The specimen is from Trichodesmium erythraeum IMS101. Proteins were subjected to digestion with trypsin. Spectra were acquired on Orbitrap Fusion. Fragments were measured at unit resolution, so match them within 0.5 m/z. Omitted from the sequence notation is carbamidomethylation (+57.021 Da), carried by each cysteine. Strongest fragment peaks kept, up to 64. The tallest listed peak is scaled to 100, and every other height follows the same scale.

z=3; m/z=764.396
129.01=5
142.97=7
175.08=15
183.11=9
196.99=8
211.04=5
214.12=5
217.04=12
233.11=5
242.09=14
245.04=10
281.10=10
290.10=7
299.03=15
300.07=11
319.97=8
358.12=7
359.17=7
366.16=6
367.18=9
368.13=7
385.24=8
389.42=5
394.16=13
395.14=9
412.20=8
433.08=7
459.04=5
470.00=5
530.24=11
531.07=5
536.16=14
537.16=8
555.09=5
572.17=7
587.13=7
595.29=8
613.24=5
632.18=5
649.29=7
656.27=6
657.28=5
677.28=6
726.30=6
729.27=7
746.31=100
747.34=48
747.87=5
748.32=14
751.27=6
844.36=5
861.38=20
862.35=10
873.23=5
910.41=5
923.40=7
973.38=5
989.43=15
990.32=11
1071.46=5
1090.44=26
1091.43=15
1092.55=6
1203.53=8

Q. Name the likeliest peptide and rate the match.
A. QLGIPFIGDM(+15.99)LTQDPLFVDR - 99%

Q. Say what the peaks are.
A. 175.08 [y_1], 214.12 [a_2], 242.09 [b_2], 281.10 [b_3-H2O], 290.10 [y_2], 299.03 [b_3], 385.24 [b_7²⁺], 394.16 [b_4-H2O], 412.20 [b_4], 536.16 [y_4], 649.29 [y_5], 656.27 [b_6], 729.27 [y_6-NH3], 746.31 [y_6], 747.34 [y_6 13C], 751.27 [b_7-H2O], 844.36 [y_7-NH3], 861.38 [y_7], 862.35 [y_7 13C], 923.40 [b_9-H2O], 989.43 [y_8], 990.32 [y_8 13C], 1071.46 [b_10-NH3], 1090.44 [y_9], 1091.43 [y_9 13C], 1203.53 [y_10]

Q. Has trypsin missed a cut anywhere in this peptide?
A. Count: 0.